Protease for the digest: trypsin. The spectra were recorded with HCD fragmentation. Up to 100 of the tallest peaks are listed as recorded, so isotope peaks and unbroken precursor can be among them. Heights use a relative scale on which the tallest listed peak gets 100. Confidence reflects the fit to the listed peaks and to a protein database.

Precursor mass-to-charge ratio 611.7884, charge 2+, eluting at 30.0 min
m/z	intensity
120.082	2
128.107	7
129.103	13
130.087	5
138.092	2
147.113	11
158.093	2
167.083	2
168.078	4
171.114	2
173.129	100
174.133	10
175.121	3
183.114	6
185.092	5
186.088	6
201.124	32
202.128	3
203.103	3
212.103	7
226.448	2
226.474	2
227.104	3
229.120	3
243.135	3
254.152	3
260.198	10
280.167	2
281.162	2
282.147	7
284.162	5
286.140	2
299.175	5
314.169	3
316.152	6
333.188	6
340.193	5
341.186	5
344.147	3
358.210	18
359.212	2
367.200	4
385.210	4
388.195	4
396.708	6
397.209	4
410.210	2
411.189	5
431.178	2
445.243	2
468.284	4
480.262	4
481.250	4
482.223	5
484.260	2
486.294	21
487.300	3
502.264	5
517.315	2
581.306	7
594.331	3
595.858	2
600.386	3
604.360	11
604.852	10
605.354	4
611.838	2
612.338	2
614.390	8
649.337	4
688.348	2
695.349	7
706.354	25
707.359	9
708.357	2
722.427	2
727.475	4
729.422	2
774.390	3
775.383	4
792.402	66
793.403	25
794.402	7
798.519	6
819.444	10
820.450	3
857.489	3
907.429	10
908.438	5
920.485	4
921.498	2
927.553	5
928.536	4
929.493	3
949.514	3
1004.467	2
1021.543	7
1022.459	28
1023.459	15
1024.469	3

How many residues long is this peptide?
11 residues in total.

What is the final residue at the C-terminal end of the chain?
R, arginine.

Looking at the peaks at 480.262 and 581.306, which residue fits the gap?
Gap of 101.044 observed, consistent with residue mass 101.048 for threonine (T).

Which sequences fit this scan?
SLDDPNTFGTR
Estimated probability: 99%

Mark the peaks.
immonium F (120.082), y1-NH3 (158.093), a2 (173.129), a2 iso1 (174.133), y1 (175.121), b2-H2O (183.114), b2 (201.124), b2 iso1 (202.128), internal PN (212.103), internal LD (229.120), b3 (316.152), y3 (333.188), internal LDD (344.147), y7-NH3(2+) (388.195), y7(2+) (396.708), y7(2+) iso1 (397.209), b4 (431.178), y4 (480.262), y5 (581.306), y6 (695.349), y7-H2O (774.390), y7-NH3 (775.383), y7 (792.402), y7 iso1 (793.403), y7 iso2 (794.402), y8 (907.429), y8 iso1 (908.438), y9 (1022.459), y9 iso1 (1023.459), y9 iso2 (1024.469)